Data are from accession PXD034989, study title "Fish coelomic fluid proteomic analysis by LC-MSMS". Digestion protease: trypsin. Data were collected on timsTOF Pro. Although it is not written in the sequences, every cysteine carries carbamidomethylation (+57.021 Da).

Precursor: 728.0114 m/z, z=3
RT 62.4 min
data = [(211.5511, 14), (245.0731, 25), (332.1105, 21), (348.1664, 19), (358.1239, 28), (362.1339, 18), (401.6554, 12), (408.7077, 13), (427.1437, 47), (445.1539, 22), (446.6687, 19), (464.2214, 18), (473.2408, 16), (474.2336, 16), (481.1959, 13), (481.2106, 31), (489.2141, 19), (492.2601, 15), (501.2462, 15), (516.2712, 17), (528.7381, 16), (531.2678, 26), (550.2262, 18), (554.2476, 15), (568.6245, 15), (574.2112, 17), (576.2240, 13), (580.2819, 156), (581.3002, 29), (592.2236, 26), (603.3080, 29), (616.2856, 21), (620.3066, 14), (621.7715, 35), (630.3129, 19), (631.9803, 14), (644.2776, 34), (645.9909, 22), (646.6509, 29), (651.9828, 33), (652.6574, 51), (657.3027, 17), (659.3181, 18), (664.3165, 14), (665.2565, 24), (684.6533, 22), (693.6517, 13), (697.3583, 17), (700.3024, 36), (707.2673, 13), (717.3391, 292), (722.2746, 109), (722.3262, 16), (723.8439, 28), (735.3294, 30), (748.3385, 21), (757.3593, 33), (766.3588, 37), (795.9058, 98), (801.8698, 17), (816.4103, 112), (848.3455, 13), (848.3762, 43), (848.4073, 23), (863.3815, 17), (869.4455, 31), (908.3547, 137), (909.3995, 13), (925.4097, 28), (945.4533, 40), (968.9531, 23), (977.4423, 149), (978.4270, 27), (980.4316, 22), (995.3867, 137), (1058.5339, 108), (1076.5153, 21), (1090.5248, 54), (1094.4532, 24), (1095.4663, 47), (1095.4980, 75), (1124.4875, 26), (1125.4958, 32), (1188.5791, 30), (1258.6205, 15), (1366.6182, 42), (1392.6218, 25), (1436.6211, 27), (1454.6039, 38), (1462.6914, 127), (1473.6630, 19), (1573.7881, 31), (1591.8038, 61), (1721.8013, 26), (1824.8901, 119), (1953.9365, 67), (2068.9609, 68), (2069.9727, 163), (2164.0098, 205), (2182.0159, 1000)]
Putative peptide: (ac)-ADESFKQEFLEVHNQYR (0.99)
Backbone bonds with an ion: 13 of 16; Precursor neutral mass: 2181.012 Da; Order not fixed by the main ion series: N14-R17
Annotation:
2182.0159 → precursor
717.3391 → y5
2069.9727 → y16 13C
580.2819 → y4
1462.6914 → y11
1824.8901 → y14
816.4103 → y6
1058.5339 → y8
795.9058 → y12^2
2068.9609 → y16
1953.9365 → y15
427.1437 → b4-18
848.3762 → b7
1366.6182 → b11
945.4533 → y7
651.9828 → y15^3
1125.4958 → b9 13C
1573.7881 → y12-17
869.4455 → y13^2
1188.5791 → y9-17
603.3080 → y9^2
358.1239 → b3
1124.4875 → b9
592.2236 → b5
968.9531 → y15-17^2
445.1539 → b4
332.1105 → int. DES
489.2141 → b8^2
464.2214 → y7-18^2
659.3181 → y10-17^2
801.8698 → b13^2
574.2112 → b5-18
722.3262 → precursor-17^3
408.7077 → y6^2